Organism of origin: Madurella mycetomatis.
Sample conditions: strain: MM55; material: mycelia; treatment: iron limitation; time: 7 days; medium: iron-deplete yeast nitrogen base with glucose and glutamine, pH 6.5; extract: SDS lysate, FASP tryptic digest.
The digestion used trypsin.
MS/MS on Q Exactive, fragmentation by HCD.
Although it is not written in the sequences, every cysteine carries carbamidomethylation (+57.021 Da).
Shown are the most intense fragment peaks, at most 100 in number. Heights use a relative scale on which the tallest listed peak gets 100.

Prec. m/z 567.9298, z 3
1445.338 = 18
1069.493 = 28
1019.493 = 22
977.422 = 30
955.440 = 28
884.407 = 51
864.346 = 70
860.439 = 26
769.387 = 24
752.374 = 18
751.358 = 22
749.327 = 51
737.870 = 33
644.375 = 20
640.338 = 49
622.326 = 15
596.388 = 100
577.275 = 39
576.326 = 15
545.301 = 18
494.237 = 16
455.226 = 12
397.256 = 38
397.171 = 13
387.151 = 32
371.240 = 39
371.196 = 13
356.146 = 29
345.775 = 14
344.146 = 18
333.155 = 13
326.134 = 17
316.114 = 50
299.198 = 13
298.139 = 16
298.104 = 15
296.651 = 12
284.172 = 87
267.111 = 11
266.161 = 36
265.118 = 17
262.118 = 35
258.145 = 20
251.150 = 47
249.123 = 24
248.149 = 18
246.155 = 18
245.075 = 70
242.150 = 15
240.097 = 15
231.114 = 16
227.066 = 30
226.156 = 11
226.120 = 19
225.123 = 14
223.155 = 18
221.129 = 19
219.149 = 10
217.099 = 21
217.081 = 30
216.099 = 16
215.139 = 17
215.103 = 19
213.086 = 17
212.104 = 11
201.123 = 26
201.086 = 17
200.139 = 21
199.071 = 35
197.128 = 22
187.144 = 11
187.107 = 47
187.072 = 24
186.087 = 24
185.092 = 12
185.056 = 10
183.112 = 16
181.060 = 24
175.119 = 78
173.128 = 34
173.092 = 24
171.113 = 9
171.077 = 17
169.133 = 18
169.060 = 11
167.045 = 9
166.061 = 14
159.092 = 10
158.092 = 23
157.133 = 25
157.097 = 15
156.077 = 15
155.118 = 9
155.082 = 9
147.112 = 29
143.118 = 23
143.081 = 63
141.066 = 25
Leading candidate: AAEDVFNADEAGDIHK
Posterior probability: 0.99
Runners-up: none
Molecular formula: C72H108N20O28
Intensity explained: 19%
Source protein: Xaa-Pro aminopeptidase (MMYC01_210124, A0A175VSM2)
Residues: 111-126
Organism: Madurella mycetomatis
Measured neutral mass: 1700.768 Da
Order not fixed by the main ion series: E3-D4, V5-F6, A11-D13
Peak identities: 147.112 y1, 284.172 y2, 397.256 y3, 640.338 y6, 769.387 y7, 884.407 y8, 955.440 y9, 1069.493 y10, 143.081 b2, 387.151 b4, 266.161 y2-H2O, 622.326 y6-H2O